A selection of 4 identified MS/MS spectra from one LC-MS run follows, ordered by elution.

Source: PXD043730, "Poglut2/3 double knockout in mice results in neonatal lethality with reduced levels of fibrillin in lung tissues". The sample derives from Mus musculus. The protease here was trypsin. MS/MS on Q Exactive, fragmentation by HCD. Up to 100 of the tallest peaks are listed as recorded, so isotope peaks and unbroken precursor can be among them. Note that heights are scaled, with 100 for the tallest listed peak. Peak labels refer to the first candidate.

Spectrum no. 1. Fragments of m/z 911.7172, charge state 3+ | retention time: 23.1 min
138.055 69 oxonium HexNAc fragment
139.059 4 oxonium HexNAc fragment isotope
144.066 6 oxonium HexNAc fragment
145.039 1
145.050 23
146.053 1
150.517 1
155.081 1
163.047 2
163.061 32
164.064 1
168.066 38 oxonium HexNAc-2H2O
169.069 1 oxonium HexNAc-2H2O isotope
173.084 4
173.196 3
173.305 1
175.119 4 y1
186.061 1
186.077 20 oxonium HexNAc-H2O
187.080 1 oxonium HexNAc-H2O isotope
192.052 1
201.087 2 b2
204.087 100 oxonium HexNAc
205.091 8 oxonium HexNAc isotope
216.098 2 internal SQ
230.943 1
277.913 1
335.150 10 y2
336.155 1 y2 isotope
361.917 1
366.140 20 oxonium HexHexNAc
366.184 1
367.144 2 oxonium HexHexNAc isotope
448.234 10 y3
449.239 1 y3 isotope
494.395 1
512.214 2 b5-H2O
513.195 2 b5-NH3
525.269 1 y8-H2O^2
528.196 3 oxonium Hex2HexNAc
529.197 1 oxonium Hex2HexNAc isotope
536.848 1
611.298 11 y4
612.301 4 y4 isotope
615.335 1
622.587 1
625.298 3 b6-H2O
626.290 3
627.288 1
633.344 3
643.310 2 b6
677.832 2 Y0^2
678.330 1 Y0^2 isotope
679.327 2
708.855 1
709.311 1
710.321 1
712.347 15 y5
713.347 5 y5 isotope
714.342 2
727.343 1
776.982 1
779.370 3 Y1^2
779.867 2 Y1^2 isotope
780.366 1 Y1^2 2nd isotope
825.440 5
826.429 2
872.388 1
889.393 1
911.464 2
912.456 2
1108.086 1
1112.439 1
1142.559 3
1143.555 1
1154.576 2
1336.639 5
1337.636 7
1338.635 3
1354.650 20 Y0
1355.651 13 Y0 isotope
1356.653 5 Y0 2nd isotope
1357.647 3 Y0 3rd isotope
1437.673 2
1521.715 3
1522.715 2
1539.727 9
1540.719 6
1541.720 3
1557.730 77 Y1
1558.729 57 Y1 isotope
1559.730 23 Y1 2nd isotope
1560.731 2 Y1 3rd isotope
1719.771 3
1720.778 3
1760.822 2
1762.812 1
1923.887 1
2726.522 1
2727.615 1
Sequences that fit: {"EASQNLTYIC(+57.02)R plus an N-glycan near 1378 Da; its composition is open": "90%"}

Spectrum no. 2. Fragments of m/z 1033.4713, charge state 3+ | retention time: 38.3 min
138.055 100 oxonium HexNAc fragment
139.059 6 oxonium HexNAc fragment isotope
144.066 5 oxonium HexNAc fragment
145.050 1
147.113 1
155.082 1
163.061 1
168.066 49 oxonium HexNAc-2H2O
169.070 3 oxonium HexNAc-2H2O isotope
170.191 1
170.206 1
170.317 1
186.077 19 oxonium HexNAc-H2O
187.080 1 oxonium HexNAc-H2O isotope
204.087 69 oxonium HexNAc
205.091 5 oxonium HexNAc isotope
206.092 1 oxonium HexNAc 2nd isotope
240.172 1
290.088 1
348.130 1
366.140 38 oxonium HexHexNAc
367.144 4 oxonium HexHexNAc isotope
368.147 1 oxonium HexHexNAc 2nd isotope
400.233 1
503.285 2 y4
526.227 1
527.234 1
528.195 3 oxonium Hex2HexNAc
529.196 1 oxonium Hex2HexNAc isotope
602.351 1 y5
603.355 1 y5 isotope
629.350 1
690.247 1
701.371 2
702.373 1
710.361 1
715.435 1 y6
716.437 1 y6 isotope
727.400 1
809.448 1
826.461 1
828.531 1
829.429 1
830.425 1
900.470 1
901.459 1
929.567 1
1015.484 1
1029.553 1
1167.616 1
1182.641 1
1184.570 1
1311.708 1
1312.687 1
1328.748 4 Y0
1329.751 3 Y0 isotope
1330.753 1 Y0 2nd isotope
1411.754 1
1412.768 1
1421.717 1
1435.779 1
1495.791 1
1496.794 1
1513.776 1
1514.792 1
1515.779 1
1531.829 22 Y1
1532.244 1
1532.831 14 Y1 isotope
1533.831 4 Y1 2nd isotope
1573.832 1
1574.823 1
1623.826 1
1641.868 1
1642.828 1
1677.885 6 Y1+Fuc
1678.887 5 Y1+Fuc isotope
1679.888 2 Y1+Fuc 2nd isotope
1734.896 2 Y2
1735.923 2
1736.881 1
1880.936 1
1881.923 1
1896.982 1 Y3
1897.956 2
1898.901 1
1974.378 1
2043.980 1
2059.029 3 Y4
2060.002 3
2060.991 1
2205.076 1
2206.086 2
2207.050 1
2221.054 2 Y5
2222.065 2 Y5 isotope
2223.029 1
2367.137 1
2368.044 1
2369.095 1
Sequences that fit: {"GVN(+1768.64)ETLLVNELK at M+1": "90%"}
Formula: C126H213N19O69
Monoisotopic mass: 3096.3743 Da
Share of listed intensity explained: 88%
Bond coverage: 3 of 11

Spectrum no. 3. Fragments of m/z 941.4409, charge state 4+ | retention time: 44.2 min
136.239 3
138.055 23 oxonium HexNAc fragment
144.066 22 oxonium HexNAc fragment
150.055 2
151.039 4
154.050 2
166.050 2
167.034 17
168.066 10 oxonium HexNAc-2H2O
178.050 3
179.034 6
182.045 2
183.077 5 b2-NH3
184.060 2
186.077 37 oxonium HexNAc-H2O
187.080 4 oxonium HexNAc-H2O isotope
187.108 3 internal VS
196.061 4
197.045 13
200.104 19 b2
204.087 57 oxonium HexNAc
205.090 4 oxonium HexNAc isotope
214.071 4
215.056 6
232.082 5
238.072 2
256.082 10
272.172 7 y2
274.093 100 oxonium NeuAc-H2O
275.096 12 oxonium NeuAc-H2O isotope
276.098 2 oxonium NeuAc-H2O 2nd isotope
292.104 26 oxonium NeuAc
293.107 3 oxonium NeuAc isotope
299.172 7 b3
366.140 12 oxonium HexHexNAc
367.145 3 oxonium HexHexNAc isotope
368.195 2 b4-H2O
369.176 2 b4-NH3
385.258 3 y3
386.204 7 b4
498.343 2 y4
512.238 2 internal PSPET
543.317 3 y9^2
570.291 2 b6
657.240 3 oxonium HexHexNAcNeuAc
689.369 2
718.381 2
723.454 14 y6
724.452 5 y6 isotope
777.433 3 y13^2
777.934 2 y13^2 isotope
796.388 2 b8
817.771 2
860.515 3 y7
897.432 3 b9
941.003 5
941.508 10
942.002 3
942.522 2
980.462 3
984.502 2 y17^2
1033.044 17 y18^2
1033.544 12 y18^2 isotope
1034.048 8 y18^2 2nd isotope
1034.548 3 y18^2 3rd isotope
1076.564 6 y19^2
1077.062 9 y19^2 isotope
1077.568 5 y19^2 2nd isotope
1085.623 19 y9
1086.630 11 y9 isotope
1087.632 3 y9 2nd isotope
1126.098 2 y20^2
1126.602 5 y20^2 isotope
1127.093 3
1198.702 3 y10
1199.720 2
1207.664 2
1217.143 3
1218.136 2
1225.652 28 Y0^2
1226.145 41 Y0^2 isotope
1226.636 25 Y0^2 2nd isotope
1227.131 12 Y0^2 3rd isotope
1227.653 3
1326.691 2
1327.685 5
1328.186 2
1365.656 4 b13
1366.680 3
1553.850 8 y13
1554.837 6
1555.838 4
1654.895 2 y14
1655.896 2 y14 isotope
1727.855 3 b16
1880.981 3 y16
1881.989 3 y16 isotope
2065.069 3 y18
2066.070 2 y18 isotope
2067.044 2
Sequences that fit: {"AQVSPSPETPEEIPQHPQLLPR, carrying O-linked sugar of composition HexNAc2Hex2NeuAc2 (+1312.455 Da) at an undetermined site": "90%"}

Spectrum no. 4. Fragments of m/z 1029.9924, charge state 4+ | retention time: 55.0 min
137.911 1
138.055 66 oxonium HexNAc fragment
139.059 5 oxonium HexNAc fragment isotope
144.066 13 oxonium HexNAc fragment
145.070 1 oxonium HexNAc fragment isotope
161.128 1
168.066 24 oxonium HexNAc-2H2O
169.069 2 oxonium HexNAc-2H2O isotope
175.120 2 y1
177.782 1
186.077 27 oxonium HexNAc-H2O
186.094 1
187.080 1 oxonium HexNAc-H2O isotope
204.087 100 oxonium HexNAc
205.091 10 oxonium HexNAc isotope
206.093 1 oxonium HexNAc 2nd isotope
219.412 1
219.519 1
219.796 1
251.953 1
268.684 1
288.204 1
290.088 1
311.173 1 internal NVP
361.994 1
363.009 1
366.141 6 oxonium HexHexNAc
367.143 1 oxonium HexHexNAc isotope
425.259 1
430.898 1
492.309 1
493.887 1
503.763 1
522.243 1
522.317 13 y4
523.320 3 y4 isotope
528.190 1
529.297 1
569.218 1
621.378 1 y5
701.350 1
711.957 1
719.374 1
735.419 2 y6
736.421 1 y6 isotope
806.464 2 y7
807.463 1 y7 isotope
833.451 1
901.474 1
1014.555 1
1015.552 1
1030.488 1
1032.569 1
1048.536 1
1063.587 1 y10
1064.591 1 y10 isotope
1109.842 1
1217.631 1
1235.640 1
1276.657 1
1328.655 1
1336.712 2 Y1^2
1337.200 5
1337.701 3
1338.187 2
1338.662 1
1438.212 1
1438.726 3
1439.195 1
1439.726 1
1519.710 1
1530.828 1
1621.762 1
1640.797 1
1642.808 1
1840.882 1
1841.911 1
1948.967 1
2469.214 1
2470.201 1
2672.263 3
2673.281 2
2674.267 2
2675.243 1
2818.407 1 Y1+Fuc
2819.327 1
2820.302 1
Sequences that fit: {"LGLSFNSITVMENGSLANVPHLR plus an N-glycan near 1648 Da; its composition is open": "90%"}